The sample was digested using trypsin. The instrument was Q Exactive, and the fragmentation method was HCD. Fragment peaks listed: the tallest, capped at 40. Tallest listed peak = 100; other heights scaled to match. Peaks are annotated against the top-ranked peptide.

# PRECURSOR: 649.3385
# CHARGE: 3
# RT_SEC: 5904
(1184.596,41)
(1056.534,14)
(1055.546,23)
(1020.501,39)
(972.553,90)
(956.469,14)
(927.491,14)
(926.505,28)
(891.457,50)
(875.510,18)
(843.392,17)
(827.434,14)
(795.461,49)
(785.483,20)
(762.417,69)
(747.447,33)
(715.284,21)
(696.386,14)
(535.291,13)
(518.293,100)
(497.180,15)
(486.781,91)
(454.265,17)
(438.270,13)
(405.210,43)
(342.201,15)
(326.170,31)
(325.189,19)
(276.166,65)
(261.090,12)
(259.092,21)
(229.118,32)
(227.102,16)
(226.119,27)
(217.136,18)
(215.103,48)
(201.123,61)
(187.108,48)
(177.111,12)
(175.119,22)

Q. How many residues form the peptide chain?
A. 16 residues.

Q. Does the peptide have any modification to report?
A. No, nothing to report.

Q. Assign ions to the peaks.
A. 175.12 = y1+, 201.12 = a2+, 227.10 = PE internal, 229.12 = b2+, 259.09 = EE internal, 261.09 = ME internal, 276.17 = y2+, 326.17 = PEV internal, 342.20 = b3+, 405.21 = y3+, 454.27 = KPEV internal, 518.29 = y4+, 696.39 = b6+, 762.42 = y6+, 795.46 = b7+, 891.46 = y7+, 926.51 = b8+, 1020.50 = y8+, 1055.55 = b9+, 1184.60 = b10+

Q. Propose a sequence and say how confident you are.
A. DILKPEVMEEIMLETR (99%)